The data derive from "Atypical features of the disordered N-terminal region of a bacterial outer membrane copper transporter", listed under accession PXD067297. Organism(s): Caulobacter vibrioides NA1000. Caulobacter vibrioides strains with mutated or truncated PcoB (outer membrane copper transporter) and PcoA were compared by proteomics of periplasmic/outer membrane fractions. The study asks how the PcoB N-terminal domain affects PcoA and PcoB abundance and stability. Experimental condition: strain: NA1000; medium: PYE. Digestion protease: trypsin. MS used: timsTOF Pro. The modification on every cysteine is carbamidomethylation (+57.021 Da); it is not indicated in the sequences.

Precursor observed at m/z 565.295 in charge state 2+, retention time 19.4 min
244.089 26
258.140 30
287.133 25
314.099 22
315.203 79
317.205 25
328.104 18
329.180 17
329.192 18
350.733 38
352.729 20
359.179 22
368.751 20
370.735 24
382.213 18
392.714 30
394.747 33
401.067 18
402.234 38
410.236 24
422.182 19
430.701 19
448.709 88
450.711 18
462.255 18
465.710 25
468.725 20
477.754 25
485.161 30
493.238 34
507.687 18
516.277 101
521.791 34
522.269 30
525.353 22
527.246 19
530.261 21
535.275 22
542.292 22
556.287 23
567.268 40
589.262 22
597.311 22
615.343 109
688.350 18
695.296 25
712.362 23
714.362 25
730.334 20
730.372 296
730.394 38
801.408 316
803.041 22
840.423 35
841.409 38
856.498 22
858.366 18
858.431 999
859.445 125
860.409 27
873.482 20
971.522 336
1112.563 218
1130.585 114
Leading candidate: SAIGADVNSPAK (high, 99%)
Modified residues: none; Chemical formula: C47H80N14O18; Calculated mass: 1128.5775 Da; Matched intensity: 59%; Cleavages seen: 8 of 11; Protein: NADH-ubiquinone oxidoreductase subunit (CCNA_03718, A0A0H3CCA7); Protein positions: 116-127; Protein's organism: Caulobacter vibrioides
Fragment ions:
244.089 26 ?
258.140 30 ?
287.133 25 ?
314.099 22 ?
315.203 79 y3
317.205 25 ?
328.104 18 ?
329.180 17 b4
329.192 18 ?
350.733 38 ?
352.729 20 ?
359.179 22 ?
368.751 20 ?
370.735 24 ?
382.213 18 ?
392.714 30 ?
394.747 33 ?
401.067 18 ?
402.234 38 y4
410.236 24 ?
422.182 19 ?
430.701 19 ?
448.709 88 ?
450.711 18 ?
462.255 18 ?
465.710 25 ?
468.725 20 ?
477.754 25 ?
485.161 30 ?
493.238 34 ?
507.687 18 ?
516.277 101 y5
521.791 34 ?
522.269 30 ?
525.353 22 ?
527.246 19 ?
530.261 21 ?
535.275 22 ?
542.292 22 ?
556.287 23 precursor-H2O²⁺
567.268 40 ?
589.262 22 ?
597.311 22 ?
615.343 109 y6
688.350 18 ?
695.296 25 ?
712.362 23 y7-H2O
714.362 25 ?
730.334 20 ?
730.372 296 y7
730.394 38 ?
801.408 316 y8
803.041 22 ?
840.423 35 y9-H2O
841.409 38 y9-NH3
856.498 22 ?
858.366 18 ?
858.431 999 y9
859.445 125 ?
860.409 27 ?
873.482 20 ?
971.522 336 y10
1112.563 218 ?
1130.585 114 ?